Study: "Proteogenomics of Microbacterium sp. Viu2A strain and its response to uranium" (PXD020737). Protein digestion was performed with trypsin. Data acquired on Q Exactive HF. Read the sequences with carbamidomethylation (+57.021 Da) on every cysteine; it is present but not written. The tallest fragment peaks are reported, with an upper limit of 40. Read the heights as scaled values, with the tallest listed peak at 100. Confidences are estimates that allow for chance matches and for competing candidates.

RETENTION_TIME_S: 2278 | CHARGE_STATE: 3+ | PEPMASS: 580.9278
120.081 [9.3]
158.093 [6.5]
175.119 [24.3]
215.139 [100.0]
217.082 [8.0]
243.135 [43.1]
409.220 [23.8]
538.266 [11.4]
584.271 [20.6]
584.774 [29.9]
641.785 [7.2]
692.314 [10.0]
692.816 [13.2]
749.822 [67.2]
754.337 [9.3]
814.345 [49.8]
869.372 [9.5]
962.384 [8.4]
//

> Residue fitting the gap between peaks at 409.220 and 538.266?
A difference of 129.046 is observed; it matches glutamate (E), residue mass 129.043.

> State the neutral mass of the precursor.
Applying (m/z − 1.00728) × 3 yields 1739.762 Da.

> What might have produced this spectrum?
IEDTDAARDSEESFR
Posterior probability: 99%

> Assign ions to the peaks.
215.139 = a2, 749.822 = y13^2+, 814.345 = y14^2+, 243.135 = b2, 175.119 = y1, 409.220 = y3, 584.271 = y10^2+, 692.816 = y12^2+ 13C, 538.266 = y4, 692.314 = y12^2+, 869.372 = y7, 754.337 = y6, 120.081 = immonium F, 217.082 = internal DT, 641.785 = y11^2+, 158.093 = y1-17

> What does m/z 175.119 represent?
The identity of the m/z 175.119 peak is y1: the last residue (R), charge 1+.

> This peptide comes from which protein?
Glutamate--tRNA ligase (gltX, A0A4Y4B246, Microbacterium maritypicum), residues 54 to 68.

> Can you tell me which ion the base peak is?
m/z: 215.139 | Ion: a2 | Description: the first 2 residues (IE), charge 1+, minus CO

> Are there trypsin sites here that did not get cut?
The count is 1, after R8.